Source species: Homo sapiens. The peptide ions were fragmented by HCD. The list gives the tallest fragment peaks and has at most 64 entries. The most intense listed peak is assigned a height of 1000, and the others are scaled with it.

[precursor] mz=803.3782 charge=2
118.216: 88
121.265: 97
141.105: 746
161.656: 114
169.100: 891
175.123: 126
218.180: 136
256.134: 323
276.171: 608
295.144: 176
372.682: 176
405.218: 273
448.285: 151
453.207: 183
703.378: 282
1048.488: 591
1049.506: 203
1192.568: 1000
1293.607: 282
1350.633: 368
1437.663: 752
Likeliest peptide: PASGTGSSQ[+0.9840]EGLQETR
Probability correct: 85%
Also possible: PASGTGSSQEGLQ[+0.9840]ETR (confidence 5%)
Mods: deamidation on Q9
Calculated monoisotopic mass: 1604.7278 Da
Mass error: +8.7 ppm
Intensity explained: 77%
Bond coverage: 8 of 15
Measured neutral mass: 1604.742 Da
Fragment assignments under the best match:
141.105 → a2
169.100 → b2
175.123 → y1
256.134 → b3
276.171 → y2
295.144 → b4-H2O
405.218 → y3
703.378 → y6
1192.568 → y11
1293.607 → y12
1350.633 → y13
1437.663 → y14